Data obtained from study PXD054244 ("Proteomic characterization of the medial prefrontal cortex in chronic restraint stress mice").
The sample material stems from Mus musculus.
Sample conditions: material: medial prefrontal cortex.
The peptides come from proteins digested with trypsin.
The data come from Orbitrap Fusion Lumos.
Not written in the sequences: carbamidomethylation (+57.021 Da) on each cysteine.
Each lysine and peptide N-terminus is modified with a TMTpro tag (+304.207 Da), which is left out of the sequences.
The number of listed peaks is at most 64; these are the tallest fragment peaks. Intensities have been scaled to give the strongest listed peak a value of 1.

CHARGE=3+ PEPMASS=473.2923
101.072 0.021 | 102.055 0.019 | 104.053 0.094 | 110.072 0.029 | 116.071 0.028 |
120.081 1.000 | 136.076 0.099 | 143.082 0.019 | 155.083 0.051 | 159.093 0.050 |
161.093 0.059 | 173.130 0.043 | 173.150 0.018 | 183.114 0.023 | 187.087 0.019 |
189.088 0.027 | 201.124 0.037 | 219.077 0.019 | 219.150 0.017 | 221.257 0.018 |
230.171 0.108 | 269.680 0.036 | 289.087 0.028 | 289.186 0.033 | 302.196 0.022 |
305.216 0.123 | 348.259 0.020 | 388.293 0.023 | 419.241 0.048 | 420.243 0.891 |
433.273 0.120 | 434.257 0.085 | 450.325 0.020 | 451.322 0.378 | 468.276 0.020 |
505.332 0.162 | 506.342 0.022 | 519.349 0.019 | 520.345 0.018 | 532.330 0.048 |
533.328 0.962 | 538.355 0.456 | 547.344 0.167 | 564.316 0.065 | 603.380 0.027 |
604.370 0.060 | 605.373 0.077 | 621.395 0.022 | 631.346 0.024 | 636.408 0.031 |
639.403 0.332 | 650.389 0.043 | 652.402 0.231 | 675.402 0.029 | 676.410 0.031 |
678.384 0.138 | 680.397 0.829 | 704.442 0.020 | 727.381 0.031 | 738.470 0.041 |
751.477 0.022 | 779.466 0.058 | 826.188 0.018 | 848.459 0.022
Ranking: {"DIFVTSK": 0.99}
Modifications: only the fixed ones; Calculated monoisotopic mass: 1416.8474 Da; Mass error: +5.4 ppm; Cleavages seen: 6 of 6; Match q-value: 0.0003; From protein: Prolow-density lipoprotein receptor-related protein 1 (Lrp1, Q91ZX7); Position in protein: 691-697; Organism: Mus musculus; Precursor neutral mass: 1416.855 Da; Order taken from the database: none
Peaks accounted for:
- 120.081: F immonium
- 161.093: int(TS-28)
- 173.130: int(VT-28)
- 183.114: int(VT-18)
- 189.088: int(TS)
- 201.124: int(VT)
- 269.680: y2(2+)
- 305.216: cleaved tag
- 420.243: b1
- 451.322: y1
- 505.332: a2
- 520.345: y2-18
- 533.328: b2
- 538.355: y2
- 621.395: y3-18
- 639.403: y3
- 652.402: a3
- 680.397: b3
- 738.470: y4
- 779.466: b4